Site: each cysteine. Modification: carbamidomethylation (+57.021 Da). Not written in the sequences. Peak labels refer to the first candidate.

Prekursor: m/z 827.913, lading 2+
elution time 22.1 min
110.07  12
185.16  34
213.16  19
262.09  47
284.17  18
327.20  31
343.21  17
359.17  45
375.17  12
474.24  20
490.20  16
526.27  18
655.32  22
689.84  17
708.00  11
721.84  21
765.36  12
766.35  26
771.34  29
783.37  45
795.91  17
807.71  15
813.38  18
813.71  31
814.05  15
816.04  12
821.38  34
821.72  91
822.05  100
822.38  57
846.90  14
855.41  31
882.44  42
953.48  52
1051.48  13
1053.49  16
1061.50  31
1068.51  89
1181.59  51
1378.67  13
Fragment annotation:
110.07 immonium H
185.16 a2
213.16 b2
262.09 NM(ox) internal
284.17 y2
327.20 b3
375.17 NM(ox)L internal
474.24 b4
490.20 NM(ox)LD internal
526.27 y4
655.32 y5
689.84 y12-CH4SO(2+)
721.84 y12(2+)
765.36 y6-H2O
766.35 y6-NH3
783.37 y6
795.91 prec-CH4SO(2+)
882.44 y7
953.48 y8
1051.48 y9-NH3
1068.51 y9
1181.59 y10
1378.67 y12-CH4SO
Call: LVNM(ox)LDAVQENQHK
Estimated probability: 99%
PTMs: oxidation on M4 | Calculated monoisotopic mass: 1653.8145 Da | Explained intensity: 53% | Backbone bonds with an ion: 10 of 13 | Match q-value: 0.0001 | Species: Homo sapiens | Order taken from the database: L1-V2, N11-Q12, H13-K14

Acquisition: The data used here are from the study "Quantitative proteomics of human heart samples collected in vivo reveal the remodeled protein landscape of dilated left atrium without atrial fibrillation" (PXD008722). Organism of origin: Homo sapiens. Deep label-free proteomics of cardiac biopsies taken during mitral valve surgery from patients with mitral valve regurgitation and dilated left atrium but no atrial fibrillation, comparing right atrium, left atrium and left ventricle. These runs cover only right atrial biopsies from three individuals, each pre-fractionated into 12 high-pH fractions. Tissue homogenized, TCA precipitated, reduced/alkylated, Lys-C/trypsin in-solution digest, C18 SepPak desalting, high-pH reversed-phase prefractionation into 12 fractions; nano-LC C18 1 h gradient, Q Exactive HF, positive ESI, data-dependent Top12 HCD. Sample details: material: right atrium biopsy; clinical group: mitral valve regurgitation; fraction: 10. Digestion: trypsin. Fragmentation = HCD.